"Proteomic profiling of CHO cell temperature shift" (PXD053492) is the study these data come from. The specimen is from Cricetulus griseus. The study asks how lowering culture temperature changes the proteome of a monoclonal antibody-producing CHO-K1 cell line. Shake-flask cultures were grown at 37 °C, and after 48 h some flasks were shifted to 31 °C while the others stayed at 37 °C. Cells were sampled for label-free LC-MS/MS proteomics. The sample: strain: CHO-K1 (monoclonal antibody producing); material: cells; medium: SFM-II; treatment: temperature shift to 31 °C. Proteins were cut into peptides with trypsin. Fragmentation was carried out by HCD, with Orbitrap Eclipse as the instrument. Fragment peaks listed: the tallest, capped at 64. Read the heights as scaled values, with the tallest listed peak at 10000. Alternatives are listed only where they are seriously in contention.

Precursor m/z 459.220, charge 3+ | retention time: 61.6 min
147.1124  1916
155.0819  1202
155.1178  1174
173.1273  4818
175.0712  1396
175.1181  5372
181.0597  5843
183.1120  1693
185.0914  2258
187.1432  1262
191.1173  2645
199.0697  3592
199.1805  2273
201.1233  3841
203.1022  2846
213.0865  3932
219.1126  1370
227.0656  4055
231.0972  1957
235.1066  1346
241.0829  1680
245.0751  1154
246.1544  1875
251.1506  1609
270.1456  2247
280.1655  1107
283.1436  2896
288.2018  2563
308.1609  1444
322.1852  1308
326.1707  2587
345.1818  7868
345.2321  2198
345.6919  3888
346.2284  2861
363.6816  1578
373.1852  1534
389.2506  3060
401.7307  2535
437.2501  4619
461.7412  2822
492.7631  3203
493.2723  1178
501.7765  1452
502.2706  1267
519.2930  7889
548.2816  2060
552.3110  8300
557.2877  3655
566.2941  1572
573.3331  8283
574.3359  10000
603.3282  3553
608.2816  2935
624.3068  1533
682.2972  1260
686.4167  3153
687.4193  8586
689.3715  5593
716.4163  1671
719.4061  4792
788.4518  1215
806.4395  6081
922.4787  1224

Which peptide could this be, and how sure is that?
EDEEALHYLTR
Confidence in the match: confident, 99%
Also possible: none

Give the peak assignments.
175.1181: y1; 227.0656: b2-H2O; 245.0751: b2; 322.1852: internal-ALH; 389.2506: y3; 401.7307: y6(2+); 437.2501: y7(2+); 492.7631: y8-H2O(2+); 501.7765: y8(2+); 552.3110: y4; 557.2877: y9-H2O(2+); 566.2941: y9(2+); 689.3715: y5

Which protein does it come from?
Protein SET (LOC100756057, A0A9J7JCQ1), residues 183 to 193; the same sequence is also encoded elsewhere (other genes: 7).